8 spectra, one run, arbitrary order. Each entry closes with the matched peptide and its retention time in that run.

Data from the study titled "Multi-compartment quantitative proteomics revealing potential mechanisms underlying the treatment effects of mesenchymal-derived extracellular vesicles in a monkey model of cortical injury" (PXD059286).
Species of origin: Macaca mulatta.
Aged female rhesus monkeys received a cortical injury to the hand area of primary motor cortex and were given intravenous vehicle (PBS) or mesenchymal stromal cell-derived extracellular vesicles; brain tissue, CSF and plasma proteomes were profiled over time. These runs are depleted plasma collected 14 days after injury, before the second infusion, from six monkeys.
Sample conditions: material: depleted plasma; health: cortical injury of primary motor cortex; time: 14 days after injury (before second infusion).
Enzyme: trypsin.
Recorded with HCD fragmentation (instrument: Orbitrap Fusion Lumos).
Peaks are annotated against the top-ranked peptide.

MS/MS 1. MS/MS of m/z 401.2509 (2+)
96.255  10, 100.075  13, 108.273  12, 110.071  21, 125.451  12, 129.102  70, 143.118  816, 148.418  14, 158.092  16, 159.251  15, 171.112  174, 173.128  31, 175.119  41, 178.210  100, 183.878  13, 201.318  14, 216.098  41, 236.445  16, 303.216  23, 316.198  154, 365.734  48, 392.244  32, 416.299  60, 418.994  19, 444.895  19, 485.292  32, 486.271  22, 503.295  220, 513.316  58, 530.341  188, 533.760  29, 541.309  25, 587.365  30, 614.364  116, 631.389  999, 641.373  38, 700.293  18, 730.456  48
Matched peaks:
| m/z | ion |
|---|---|
| 129.10 | y1-H2O |
| 143.12 | a2 |
| 171.11 | b2 |
| 216.10 | int(TN) |
| 303.22 | y2 |
| 316.20 | y5++ |
| 365.73 | y6++ |
| 392.24 | p-H2O++ |
| 416.30 | y3 |
| 513.32 | y4-NH3 |
| 530.34 | y4 |
| 614.36 | y5-NH3 |
| 631.39 | y5 |
| 730.46 | y6 |
Sequence: AVTNLRK 95%
Eluted at 22.0 min

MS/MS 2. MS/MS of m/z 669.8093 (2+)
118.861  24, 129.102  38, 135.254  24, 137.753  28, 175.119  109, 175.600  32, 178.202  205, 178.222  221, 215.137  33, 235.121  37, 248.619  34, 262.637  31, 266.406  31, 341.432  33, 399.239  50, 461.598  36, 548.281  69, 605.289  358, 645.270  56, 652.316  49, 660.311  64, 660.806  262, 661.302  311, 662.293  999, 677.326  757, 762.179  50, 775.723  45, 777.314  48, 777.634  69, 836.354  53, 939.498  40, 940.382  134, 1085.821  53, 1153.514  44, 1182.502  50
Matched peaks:
| m/z | ion |
|---|---|
| 175.12 | y1 |
| 215.14 | a2 |
| 399.24 | b3 |
| 548.28 | int(LRYD) |
| 605.29 | y9++ |
| 645.27 | y5-NH3 |
| 660.81 | p-H2O++ |
| 661.30 | p-NH3++ |
| 662.29 | y5 |
| 677.33 | b5 |
| 777.31 | y6 |
| 940.38 | y7 |
Sequence: ELRYDPTC[Carbamidomethyl]ER 99%
Eluted at 29.6 min

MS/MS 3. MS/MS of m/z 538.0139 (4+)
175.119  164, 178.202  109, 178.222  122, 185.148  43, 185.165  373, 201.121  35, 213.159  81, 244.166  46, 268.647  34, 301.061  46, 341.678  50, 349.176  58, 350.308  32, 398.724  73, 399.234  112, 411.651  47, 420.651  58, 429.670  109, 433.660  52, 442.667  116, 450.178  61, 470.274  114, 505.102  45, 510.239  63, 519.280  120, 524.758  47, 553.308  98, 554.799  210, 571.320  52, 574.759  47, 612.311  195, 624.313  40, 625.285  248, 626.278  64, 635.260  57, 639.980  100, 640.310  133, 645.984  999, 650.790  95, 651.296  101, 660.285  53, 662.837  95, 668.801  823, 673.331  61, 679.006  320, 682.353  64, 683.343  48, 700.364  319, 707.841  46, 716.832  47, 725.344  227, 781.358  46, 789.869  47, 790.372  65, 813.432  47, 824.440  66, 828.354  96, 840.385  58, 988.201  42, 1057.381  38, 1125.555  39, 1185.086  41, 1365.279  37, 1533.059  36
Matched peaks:
| m/z | ion |
|---|---|
| 175.12 | y1 |
| 341.68 | b7-H2O++ |
| 399.23 | b4 |
| 450.18 | y3 |
| 470.27 | b5 |
| 510.24 | y8++ |
| 553.31 | b6-H2O |
| 571.32 | b6 |
| 574.76 | y9++ |
| 625.29 | y10++ |
| 635.26 | y5 |
| 660.29 | y11-NH3++ |
| 668.80 | y11++ |
| 682.35 | b7-H2O |
| 683.34 | b7-NH3 |
| 700.36 | b7 |
| 716.83 | y12-NH3++ |
| 725.34 | y12++ |
| 781.36 | y13-NH3++ |
| 789.87 | y13++ |
| 790.37 | y13++ 13C |
| 840.39 | y14++ |
Sequence: KGNVATEISTERDLGQC[Carbamidomethyl]DR 99%
Eluted at 35.8 min

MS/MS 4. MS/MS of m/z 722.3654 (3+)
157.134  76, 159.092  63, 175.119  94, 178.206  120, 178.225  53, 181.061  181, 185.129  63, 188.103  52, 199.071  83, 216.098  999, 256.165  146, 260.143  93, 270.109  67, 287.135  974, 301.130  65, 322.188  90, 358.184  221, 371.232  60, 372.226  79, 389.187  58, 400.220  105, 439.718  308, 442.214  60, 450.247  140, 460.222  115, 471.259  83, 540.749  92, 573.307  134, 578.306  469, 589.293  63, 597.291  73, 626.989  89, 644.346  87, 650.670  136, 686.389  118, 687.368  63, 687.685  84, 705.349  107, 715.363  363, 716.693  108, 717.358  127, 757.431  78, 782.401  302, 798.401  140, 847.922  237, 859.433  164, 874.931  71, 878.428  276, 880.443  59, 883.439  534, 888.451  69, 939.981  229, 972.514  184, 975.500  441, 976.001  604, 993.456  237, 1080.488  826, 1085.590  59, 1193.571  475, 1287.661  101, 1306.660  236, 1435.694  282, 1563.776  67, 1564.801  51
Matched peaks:
| m/z | ion |
|---|---|
| 157.13 | int(AI-CO) |
| 175.12 | y1 |
| 185.13 | int(AI) |
| 188.10 | a2 |
| 199.07 | b2-NH3 |
| 216.10 | b2 |
| 256.17 | int(AIA) |
| 260.14 | int(MK) |
| 270.11 | b3-NH3 |
| 287.14 | b3 |
| 301.13 | int(YH) |
| 322.19 | y2 |
| 358.18 | y5++ |
| 371.23 | int(KEI) |
| 372.23 | a4 |
| 389.19 | int(MKE) |
| 400.22 | b4 |
| 439.72 | y6++ |
| 450.25 | y3 |
| 460.22 | int(AMKE) |
| 471.26 | b5 |
| 540.75 | y8++ |
| 578.31 | y4 |
| 597.29 | y9++ |
| 626.99 | y15+++ |
| 650.67 | y16+++ |
| 715.36 | y5 |
| 716.69 | p-NH3+++ |
| 717.36 | b13-NH3++ |
| 782.40 | y12++ |
| 847.92 | y13++ |
| 859.43 | b8 |
| 874.93 | y14-NH3++ |
| 878.43 | y6 |
| 883.44 | y14++ |
| 939.98 | y15++ |
| 972.51 | b9 |
| 975.50 | y16++ |
| 976.00 | y16++ 13C |
| 993.46 | y7 |
| 1080.49 | y8 |
| 1193.57 | y9 |
| 1287.66 | b12 |
| 1306.66 | y10 |
| 1435.69 | y11 |
Sequence: SQAIAMKEIISDYHQQFR 99%
Eluted at 77.0 min

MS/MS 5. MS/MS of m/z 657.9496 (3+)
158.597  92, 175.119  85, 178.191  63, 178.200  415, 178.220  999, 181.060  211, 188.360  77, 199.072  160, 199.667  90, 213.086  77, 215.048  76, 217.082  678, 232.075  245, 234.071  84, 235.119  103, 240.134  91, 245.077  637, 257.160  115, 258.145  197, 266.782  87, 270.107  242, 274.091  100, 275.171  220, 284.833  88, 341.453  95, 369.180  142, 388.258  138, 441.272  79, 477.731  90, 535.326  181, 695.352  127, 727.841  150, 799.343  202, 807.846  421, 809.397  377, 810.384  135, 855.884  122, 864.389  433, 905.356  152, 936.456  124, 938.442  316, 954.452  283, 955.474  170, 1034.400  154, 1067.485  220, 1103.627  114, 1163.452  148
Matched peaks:
| m/z | ion |
|---|---|
| 217.08 | a2 |
| 232.08 | int(C[Carbamidomethyl]A) |
| 245.08 | b2 |
| 257.16 | y2-H2O |
| 258.15 | y2-NH3 |
| 275.17 | y2 |
| 388.26 | y3 |
| 535.33 | y4 |
| 695.35 | y5 |
| 727.84 | y11++ |
| 799.34 | y12-NH3++ |
| 807.85 | y12++ |
| 809.40 | y6 |
| 855.88 | y13-NH3++ |
| 864.39 | y13++ |
| 905.36 | b7 |
| 938.44 | y7 |
| 1034.40 | b8 |
| 1067.49 | y8 |
| 1163.45 | b9 |
Sequence: DELC[Carbamidomethyl]RC[Carbamidomethyl]AEENC[Carbamidomethyl]FIQK 99%
Eluted at 49.9 min

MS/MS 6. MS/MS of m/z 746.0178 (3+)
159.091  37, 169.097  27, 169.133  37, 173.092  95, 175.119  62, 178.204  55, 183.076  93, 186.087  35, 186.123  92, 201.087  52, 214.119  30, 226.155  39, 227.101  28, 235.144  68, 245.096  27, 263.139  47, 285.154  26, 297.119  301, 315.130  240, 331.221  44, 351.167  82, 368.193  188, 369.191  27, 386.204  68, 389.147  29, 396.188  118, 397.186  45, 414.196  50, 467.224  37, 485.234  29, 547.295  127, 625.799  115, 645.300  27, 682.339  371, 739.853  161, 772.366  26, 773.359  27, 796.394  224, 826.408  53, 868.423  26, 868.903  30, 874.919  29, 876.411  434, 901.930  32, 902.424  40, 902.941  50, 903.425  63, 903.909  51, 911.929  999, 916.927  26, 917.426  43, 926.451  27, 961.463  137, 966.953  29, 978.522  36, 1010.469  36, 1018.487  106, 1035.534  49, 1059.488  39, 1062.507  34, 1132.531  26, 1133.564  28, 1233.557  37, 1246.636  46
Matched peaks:
| m/z | ion |
|---|---|
| 173.09 | a2 |
| 175.12 | y1 |
| 183.08 | b2-H2O |
| 186.09 | int(AN) |
| 186.12 | int(NV-CO) |
| 201.09 | b2 |
| 214.12 | int(NV) |
| 285.15 | int(ANV) |
| 297.12 | b3-H2O |
| 315.13 | b3 |
| 331.22 | y2 |
| 386.20 | a4 |
| 389.15 | int(C[Carbamidomethyl]LD) |
| 396.19 | b4-H2O |
| 414.20 | b4 |
| 467.22 | b5-H2O |
| 485.23 | b5 |
| 547.30 | y4 |
| 625.80 | y11++ |
| 645.30 | y5-NH3 |
| 682.34 | y12++ |
| 739.85 | y13++ |
| 772.37 | y7-H2O |
| 773.36 | y7-NH3 |
| 796.39 | y14++ |
| 876.41 | y15++ |
| 911.93 | y16++ |
| 961.46 | y17++ |
| 1018.49 | y18++ |
| 1233.56 | y11-NH3 |
Sequence: EANVAC[Carbamidomethyl]LDLGFQQGADSERR 99%
Eluted at 74.4 min

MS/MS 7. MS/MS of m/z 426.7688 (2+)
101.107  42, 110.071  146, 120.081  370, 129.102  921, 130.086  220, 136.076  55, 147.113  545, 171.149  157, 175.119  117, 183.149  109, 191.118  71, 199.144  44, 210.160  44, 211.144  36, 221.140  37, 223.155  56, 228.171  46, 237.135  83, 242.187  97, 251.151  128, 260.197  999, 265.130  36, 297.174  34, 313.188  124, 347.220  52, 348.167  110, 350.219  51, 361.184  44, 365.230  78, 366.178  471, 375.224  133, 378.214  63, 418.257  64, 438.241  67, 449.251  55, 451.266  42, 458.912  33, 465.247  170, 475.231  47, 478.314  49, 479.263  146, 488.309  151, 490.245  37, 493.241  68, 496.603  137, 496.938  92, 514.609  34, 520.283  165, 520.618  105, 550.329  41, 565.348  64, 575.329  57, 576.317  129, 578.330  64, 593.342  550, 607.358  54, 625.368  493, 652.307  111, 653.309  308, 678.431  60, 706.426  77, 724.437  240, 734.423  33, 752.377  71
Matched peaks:
| m/z | ion |
|---|---|
| 101.11 | a1 |
| 110.07 | H immonium |
| 129.10 | y1-H2O |
| 130.09 | y1-NH3 |
| 147.11 | y1 |
| 210.16 | b2-H2O |
| 211.14 | b2-NH3 |
| 223.16 | int(HL-CO) |
| 228.17 | b2 |
| 237.14 | int(VH) |
| 242.19 | y2-H2O |
| 251.15 | int(HL) |
| 260.20 | y2 |
| 297.17 | b5++ |
| 313.19 | y5++ |
| 347.22 | b3-H2O |
| 350.22 | int(VHL) |
| 365.23 | b3 |
| 366.18 | int(HLD) |
| 375.22 | y3 |
| 418.26 | p-NH3++ |
| 465.25 | int(VHLD) |
| 478.31 | b4 |
| 479.26 | int(HLDI) |
| 488.31 | y4 |
| 565.35 | a5 |
| 575.33 | b5-H2O |
| 576.32 | b5-NH3 |
| 593.34 | b5 |
| 607.36 | y5-H2O |
| 625.37 | y5 |
| 678.43 | a6 |
| 706.43 | b6 |
| 724.44 | y6 |
Sequence: KVHLDIK 99%
Eluted at 27.0 min

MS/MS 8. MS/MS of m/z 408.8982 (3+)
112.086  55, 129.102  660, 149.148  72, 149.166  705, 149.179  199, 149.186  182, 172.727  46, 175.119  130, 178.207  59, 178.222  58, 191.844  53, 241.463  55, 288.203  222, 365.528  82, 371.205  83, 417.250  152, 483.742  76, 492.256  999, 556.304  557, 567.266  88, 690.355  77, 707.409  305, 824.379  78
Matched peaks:
| m/z | ion |
|---|---|
| 112.09 | R-NH3 immonium |
| 175.12 | y1 |
| 288.20 | y2 |
| 371.21 | y9+++ |
| 417.25 | y3 |
| 483.74 | y8-NH3++ |
| 492.26 | y8++ |
| 556.30 | y9++ |
| 690.36 | y6 |
Sequence: IKHRTGDEIR 99%
Eluted at 21.3 min